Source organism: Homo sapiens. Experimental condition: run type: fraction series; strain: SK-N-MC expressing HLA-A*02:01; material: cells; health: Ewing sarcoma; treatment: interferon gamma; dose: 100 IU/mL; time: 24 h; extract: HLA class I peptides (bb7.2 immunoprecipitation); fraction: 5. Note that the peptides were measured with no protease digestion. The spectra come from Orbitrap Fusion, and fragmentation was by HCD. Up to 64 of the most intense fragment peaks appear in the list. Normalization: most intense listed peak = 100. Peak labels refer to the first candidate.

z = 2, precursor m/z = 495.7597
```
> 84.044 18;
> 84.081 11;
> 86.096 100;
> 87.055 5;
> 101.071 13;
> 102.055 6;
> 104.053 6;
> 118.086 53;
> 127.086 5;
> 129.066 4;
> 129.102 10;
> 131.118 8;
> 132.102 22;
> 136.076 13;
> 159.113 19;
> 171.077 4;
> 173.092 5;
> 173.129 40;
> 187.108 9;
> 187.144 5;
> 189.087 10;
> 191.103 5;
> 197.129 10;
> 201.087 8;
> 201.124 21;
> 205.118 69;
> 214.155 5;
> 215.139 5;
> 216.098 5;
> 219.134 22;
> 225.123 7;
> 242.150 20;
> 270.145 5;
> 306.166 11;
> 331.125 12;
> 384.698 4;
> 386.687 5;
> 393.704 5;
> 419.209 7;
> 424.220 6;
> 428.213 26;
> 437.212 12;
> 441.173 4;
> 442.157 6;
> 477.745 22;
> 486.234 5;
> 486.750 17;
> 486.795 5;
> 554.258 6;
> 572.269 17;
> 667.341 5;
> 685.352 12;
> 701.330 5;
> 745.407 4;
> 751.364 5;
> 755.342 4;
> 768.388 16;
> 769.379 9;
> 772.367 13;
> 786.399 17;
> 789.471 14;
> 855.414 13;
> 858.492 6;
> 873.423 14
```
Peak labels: 118.086 -> y1 +V, 205.118 -> y2 +S, 306.166 -> y3 +T, 242.150 -> b2 +LQ, 572.269 -> b5 +TND, 685.352 -> b6 +L, 786.399 -> b7 +T, 187.108 -> y2-H2O, 225.123 -> b2-NH3, 554.258 -> b5-H2O, 667.341 -> b6-H2O, 768.388 -> b7-H2O, 769.379 -> b7-NH3, 855.414 -> b8-H2O, 214.155 -> a2, 486.750 -> precursor-H2O++, 171.077 -> int TS-H2O, 187.144 -> int LT-CO, 189.087 -> int TS, 197.129 -> int LT-H2O, 215.139 -> int LT, 216.098 -> int TN, 331.125 -> int TND, 84.044 -> immonium Q-NH3, 86.096 -> immonium L/I, 87.055 -> immonium N, 101.071 -> immonium Q
Candidate: LQTNDLTSV (prob. 0.98)
PTMs: none
Chemical formula: C41H71N11O17
Matched intensity: 56%
Cleavages seen: 5 of 8
Protein: Microspherule protein 1 (MCRS1, Q96EZ8)
Protein's organism: Homo sapiens